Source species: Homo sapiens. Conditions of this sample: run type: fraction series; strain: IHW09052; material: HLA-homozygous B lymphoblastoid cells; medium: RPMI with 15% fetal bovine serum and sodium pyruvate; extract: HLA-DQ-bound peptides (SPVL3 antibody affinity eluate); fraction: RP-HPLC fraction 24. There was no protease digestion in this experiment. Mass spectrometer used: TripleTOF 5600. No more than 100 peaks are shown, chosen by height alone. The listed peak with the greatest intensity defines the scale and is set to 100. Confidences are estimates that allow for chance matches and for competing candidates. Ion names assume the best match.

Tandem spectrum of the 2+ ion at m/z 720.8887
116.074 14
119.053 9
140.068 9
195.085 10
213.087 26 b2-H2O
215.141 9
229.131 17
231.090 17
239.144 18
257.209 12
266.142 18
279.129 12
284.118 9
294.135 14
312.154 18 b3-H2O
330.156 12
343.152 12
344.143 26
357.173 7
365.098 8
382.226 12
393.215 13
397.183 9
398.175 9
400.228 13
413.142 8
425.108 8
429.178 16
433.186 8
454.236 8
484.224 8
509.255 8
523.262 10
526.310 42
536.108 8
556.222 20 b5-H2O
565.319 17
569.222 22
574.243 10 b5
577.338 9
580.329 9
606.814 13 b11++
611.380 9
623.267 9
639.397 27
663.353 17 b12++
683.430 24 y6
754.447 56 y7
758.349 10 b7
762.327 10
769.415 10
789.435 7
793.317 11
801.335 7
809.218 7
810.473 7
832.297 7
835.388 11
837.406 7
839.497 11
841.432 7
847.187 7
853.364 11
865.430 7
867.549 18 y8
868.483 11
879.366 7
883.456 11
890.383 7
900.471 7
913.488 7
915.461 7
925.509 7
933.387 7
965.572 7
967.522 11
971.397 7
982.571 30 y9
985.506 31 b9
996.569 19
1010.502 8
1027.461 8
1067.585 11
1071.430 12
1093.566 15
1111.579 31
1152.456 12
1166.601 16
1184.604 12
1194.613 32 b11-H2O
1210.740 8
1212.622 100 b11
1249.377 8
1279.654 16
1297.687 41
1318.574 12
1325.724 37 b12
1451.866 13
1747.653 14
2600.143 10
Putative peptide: ETVEDIAARLNIP (confidence 99%)
Mods: none
Chemical formula: C62H105N17O22
Precursor error: +0.6 ppm
Backbone bonds with an ion: 7 of 12
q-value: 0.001
Order taken from the database: E1-E4, A8-R9, L10-N11